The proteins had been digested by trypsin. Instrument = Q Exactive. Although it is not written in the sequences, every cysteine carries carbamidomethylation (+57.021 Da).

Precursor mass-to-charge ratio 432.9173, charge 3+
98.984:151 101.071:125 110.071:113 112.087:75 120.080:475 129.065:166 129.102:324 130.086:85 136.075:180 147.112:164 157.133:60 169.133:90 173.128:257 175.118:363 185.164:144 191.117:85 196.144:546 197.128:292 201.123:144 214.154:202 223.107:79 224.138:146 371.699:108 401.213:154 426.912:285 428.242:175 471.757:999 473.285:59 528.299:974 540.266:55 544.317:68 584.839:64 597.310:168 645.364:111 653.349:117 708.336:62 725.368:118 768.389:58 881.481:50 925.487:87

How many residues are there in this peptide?
11 residues long.

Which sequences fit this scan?
  QIISLQGRPER (0.99)

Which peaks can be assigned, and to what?
101.07 a1; 112.09 imm R-NH3; 173.13 int(IS-CO); 175.12 y1; 201.12 int(IS); 214.15 a2; 224.14 b2-H2O; 371.70 y6(2+); 401.21 y3; 426.91 parent-H2O(3+); 428.24 y7(2+); 471.76 y8(2+); 528.30 y9(2+); 584.84 y10(2+); 597.31 y5-NH3; 725.37 y6-NH3; 925.49 y8-NH3

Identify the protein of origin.
C2 domain-containing protein (MEDL_63189, A0A8S3V1I7), residues 712 to 722.

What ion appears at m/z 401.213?
What appears at m/z 401.213 is y3, namely the last 3 residues (PER), charge 1+.

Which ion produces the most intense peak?
The peak at m/z 471.757 belongs to y8(2+), i.e. the last 8 residues (SLQGRPER), charge 2+.

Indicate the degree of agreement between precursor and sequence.
Expected m/z 432.9176; deviation -0.7 ppm.